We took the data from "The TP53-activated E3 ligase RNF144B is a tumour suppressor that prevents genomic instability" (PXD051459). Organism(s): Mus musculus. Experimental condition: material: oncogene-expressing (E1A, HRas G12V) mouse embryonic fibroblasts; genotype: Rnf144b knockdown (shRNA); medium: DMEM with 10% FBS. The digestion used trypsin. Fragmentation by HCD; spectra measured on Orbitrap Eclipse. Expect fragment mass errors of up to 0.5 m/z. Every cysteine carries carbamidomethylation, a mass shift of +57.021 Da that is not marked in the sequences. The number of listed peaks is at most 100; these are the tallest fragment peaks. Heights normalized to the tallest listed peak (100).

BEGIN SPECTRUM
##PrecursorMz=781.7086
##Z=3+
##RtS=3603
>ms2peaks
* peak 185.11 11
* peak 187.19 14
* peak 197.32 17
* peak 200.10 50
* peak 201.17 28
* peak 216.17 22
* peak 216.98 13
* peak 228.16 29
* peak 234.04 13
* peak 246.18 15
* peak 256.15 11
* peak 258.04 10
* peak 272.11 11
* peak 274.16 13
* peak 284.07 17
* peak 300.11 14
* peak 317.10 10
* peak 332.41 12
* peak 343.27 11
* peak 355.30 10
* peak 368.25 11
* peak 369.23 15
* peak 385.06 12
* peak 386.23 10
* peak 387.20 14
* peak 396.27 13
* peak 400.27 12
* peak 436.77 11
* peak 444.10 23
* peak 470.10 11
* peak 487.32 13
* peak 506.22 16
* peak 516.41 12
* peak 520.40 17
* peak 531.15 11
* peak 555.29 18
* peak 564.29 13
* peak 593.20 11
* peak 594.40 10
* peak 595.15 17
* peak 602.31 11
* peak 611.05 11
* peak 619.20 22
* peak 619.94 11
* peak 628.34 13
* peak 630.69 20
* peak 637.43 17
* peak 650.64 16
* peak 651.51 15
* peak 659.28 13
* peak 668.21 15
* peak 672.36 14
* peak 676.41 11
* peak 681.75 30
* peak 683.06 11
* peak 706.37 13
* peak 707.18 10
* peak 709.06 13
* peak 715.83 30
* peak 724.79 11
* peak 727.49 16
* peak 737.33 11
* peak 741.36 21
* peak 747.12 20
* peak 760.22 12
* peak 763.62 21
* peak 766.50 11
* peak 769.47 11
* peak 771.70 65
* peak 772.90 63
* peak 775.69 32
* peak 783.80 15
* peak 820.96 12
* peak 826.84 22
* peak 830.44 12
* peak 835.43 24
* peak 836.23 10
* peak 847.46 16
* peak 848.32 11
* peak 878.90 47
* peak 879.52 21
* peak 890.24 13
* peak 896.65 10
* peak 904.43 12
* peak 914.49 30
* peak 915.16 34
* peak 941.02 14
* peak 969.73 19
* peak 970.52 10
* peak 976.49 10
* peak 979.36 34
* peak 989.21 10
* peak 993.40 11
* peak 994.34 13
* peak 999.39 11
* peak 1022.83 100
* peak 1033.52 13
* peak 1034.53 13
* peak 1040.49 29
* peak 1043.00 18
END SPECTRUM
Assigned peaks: [(234.04, "y2 +SK"), (1040.49, "y9"), (771.70, "y14(2+)"), (835.43, "y15(2+) +Q"), (878.90, "y16(2+) +S"), (914.49, "y17(2+) +A"), (979.36, "y18(2+) +E"), (1022.83, "y19(2+) +S"), (300.11, "b3 +LGE"), (387.20, "b4 +S"), (369.23, "b4-H2O"), (775.69, "parent-H2O(3+)")]
Rank 1: LGESEASQGIEDSPFQHSPLSK (prob. 0.99)
Elemental formula: C100H155N27O38
Mass error: +0.6 ppm
Share of listed intensity explained: 23%
From protein: Germinal-center associated nuclear protein (Mcm3ap, Q9WUU9)
Protein positions: 514-535
Organism: Mus musculus
Measured neutral mass: 2342.104 Da
Order not fixed by the main ion series: L1-E3, G9-S13, P14-L20, S21-K22